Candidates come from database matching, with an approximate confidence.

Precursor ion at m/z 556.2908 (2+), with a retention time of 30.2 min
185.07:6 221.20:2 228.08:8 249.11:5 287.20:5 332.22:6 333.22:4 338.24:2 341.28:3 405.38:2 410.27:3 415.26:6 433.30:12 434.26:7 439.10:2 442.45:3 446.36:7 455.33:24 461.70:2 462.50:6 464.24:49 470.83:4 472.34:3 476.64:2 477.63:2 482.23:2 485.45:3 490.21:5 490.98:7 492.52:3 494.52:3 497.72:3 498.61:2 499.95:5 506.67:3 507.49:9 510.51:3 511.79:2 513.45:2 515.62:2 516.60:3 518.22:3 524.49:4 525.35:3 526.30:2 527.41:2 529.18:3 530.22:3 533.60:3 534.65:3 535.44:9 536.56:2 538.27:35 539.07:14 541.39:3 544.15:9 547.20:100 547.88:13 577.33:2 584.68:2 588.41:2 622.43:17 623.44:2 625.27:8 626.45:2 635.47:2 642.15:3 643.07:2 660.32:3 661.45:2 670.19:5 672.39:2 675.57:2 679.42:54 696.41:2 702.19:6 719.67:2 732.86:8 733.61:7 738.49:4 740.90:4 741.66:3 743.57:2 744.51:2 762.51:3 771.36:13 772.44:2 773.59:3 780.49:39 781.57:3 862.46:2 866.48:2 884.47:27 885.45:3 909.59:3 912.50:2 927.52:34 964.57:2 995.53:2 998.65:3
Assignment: IAFTGSTTTGR
Confidence in the match: high
Other candidates: none close
PTMs: none
Formula: C47H78N14O17
Monoisotopic mass: 1110.5669 Da
Mass error: +0.1 ppm
Cleavages seen: 8 of 10
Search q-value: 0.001
Measured neutral mass: 1110.567 Da
Stretches of unproven order: T9-R11
Peaks accounted for: 332.22 [b3] | 333.22 [y3] | 405.38 [a4] | 415.26 [b4-H2O] | 433.30 [b4] | 434.26 [y4] | 455.33 [y9-H2O++] | 464.24 [y9++] | 472.34 [b5-H2O] | 535.44 [y5] | 536.56 [y5 13C] | 547.20 [precursor-H2O++] | 577.33 [b6] | 622.43 [y6] | 623.44 [y6 13C] | 660.32 [b7-H2O] | 679.42 [y7] | 780.49 [y8] | 781.57 [y8 13C] | 862.46 [b9-H2O] | 927.52 [y9] | 998.65 [y10]

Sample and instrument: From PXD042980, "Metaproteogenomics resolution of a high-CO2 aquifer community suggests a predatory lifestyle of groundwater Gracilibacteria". Filter protein extraction (SDS, sonication, TCA precipitation), SDS-PAGE with ten gel slices per lane, in-gel trypsin digestion; C18 nanoLC (82 min gradient) on LTQ Orbitrap Elite, CID top 20 DDA. The proteins underwent trypsin digestion. Acquisition: CID on LTQ Orbitrap Elite. Fragments were measured at unit resolution, so match them within 0.5 m/z.